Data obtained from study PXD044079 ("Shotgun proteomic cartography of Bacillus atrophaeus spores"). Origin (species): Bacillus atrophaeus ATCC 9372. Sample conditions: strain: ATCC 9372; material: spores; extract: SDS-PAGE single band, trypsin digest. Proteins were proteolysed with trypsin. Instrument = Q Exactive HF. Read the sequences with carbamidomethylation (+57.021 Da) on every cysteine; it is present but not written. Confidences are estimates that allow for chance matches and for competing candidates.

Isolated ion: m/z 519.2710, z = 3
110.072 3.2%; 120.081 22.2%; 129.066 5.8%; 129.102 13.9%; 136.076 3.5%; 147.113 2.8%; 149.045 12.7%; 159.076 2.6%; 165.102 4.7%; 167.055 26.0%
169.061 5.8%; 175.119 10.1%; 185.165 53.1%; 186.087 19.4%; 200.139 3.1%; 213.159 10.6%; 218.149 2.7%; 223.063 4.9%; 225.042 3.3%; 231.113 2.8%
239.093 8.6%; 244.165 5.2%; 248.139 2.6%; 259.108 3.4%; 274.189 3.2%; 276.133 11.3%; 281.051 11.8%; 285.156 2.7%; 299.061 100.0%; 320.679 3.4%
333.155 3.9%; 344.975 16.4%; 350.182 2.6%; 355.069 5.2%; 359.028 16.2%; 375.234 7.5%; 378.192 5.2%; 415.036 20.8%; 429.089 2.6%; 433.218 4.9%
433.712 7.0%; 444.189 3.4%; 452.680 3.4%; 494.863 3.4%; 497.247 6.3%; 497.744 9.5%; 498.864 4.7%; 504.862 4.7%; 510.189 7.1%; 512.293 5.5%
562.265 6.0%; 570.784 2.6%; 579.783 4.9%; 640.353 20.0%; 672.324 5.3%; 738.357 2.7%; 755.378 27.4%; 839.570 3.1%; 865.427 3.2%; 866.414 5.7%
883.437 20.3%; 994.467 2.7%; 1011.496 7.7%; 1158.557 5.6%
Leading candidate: LVGQFQQN[Deamidated]GAHTVR 0.99
Modifications: deamidation on N8
Formula: C67H106N22O21
Mass error: +0.6 ppm
Share of listed intensity explained: 48%
Cleavages seen: 10 of 13
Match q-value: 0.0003
Precursor neutral mass: 1554.791 Da
Peak identities:
110.072 3.2% <Imm-H>; 120.081 22.2% <Imm-F>; 129.066 5.8% <int(GA)>; 129.102 13.9% <?>; 136.076 3.5% <?>; 147.113 2.8% <?>; 149.045 12.7% <?>; 159.076 2.6% <?>; 165.102 4.7% <?>; 167.055 26.0% <?>
169.061 5.8% <?>; 175.119 10.1% <y1>; 185.165 53.1% <a2>; 186.087 19.4% <int(GQ)>; 200.139 3.1% <?>; 213.159 10.6% <b2>; 218.149 2.7% <?>; 223.063 4.9% <?>; 225.042 3.3% <?>; 231.113 2.8% <?>
239.093 8.6% <?>; 244.165 5.2% <?>; 248.139 2.6% <y4-NH3++>; 259.108 3.4% <?>; 274.189 3.2% <y2>; 276.133 11.3% <int(QF)>; 281.051 11.8% <?>; 285.156 2.7% <int(VGQ)>; 299.061 100.0% <?>; 320.679 3.4% <y6++>
333.155 3.9% <int(GQF)>; 344.975 16.4% <?>; 350.182 2.6% <?>; 355.069 5.2% <?>; 359.028 16.2% <?>; 375.234 7.5% <y3>; 378.192 5.2% <y7++>; 415.036 20.8% <?>; 429.089 2.6% <?>; 433.218 4.9% <y8-H2O++>
433.712 7.0% <y8-NH3++>; 444.189 3.4% <?>; 452.680 3.4% <?>; 494.863 3.4% <?>; 497.247 6.3% <y9-H2O++>; 497.744 9.5% <?>; 498.864 4.7% <?>; 504.862 4.7% <?>; 510.189 7.1% <?>; 512.293 5.5% <y4>
562.265 6.0% <?>; 570.784 2.6% <y10-H2O++>; 579.783 4.9% <y10++>; 640.353 20.0% <y6>; 672.324 5.3% <y12++>; 738.357 2.7% <y7-NH3>; 755.378 27.4% <y7>; 839.570 3.1% <?>; 865.427 3.2% <y8-H2O>; 866.414 5.7% <y8-NH3>
883.437 20.3% <y8>; 994.467 2.7% <y9-NH3>; 1011.496 7.7% <y9>; 1158.557 5.6% <y10>